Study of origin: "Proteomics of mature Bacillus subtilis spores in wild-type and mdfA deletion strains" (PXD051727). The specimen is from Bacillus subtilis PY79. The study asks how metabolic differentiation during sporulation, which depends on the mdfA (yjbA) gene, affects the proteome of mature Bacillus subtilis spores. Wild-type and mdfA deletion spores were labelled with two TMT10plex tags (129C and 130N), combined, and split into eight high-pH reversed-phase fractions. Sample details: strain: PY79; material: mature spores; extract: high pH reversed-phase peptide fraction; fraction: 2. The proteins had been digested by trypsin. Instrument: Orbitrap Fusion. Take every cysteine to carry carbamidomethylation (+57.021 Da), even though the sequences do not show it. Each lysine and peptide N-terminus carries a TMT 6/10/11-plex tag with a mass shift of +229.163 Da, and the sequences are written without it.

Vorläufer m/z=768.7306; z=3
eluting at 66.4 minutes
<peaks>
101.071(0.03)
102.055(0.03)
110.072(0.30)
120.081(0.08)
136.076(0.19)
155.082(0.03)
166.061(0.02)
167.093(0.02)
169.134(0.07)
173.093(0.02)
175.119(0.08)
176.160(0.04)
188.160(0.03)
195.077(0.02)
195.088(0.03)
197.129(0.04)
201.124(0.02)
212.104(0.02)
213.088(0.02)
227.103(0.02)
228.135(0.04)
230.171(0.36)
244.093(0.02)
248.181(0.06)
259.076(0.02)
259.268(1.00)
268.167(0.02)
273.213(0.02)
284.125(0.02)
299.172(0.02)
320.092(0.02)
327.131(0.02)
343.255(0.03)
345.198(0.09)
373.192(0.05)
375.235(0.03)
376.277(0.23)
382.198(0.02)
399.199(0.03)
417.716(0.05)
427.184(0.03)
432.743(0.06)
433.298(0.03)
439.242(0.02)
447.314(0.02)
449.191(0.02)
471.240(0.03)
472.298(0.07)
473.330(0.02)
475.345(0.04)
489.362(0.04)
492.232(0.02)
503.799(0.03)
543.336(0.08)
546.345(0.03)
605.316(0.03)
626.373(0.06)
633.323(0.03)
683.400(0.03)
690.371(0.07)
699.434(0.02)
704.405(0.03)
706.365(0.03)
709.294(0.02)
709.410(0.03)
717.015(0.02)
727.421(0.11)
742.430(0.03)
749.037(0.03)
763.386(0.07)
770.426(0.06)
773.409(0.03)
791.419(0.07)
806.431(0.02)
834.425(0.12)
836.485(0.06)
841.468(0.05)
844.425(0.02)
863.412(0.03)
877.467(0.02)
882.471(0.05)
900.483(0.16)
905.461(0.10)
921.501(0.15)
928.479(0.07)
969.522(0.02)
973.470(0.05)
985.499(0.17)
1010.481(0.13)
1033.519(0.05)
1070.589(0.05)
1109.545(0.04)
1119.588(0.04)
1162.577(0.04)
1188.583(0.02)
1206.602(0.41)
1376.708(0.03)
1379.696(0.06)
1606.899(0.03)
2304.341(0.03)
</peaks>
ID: LEAM[+15.9949]THGIPVFTEEETVR (99%)
Modified residues: oxidation on M4
Elemental formula: C98[13C]4H163N24[15N]O33S
Calculated mass: 2303.1670 Da
Precursor error: +1.3 ppm
Bonds covered: 14 of 17
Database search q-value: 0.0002
Species: Bacillus subtilis
Ion assignments: 175.119 = y1 | 375.235 = y3 | 633.323 = y5 | 863.412 = y7 | 1010.481 = y8 | 1109.545 = y9 | 1206.602 = y10 | 1376.708 = y12 | 343.255 = b1 | 472.298 = b2 | 543.336 = b3 | 690.371 = b4 | 791.419 = b5 | 928.479 = b6 | 985.499 = b7 | 1188.583 = y10-H2O | 626.373 = b4-CH4SO | 727.421 = b5-CH4SO | 773.409 = b5-H2O | 921.501 = b7-CH4SO | 900.483 = a6 | 268.167 = internal GIP | 102.055 = immonium E | 110.072 = immonium H | 120.081 = immonium F | 230.171 = tag ion